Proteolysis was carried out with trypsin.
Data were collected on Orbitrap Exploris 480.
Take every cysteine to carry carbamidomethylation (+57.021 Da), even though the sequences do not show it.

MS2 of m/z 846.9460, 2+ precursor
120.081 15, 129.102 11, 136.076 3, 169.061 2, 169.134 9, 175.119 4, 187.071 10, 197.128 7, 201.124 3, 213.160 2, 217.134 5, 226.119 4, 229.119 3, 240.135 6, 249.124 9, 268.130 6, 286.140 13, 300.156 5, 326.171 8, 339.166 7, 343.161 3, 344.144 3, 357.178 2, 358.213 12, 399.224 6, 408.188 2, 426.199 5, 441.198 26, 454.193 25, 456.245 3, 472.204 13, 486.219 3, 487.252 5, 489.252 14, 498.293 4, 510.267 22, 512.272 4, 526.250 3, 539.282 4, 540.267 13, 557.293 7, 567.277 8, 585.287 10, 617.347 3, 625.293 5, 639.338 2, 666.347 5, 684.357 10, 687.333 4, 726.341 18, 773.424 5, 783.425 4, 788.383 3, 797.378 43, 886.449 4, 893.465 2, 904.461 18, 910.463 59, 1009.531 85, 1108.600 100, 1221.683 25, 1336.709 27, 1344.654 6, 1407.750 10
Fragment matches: 1108.600 -> y10, 1009.531 -> y9, 910.463 -> y8, 797.378 -> y7, 1336.709 -> y12, 1221.683 -> y11, 454.193 -> b5-H2O, 510.267 -> y4, 726.341 -> y6, 120.081 -> immonium F, 472.204 -> b5, 286.140 -> b3, 187.071 -> b2, 1407.750 -> y13, 684.357 -> b7, 585.287 -> b6, 249.124 -> internal FT, 567.277 -> b6-H2O, 557.293 -> a6, 339.166 -> b4-H2O, 399.224 -> internal VADI, 268.130 -> b3-H2O, 773.424 -> y15-H2O²⁺, 666.347 -> b7-H2O, 300.156 -> internal ADI, 625.293 -> y5, 175.119 -> y1, 783.425 -> b8, 201.124 -> internal DI-CO, 229.119 -> internal DI, 343.161 -> internal GVAD, 357.178 -> b4, 169.061 -> b2-H2O, 213.160 -> internal IV
ID: EGVADIVVIATDSFTR (99%)
Theoretical neutral mass: 1691.8730 Da
Precursor mass error: +2.6 ppm
Explained intensity: 74%
Bonds covered: 12 of 15
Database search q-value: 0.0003
Order not fixed by the main ion series: E1-G2, S13-T15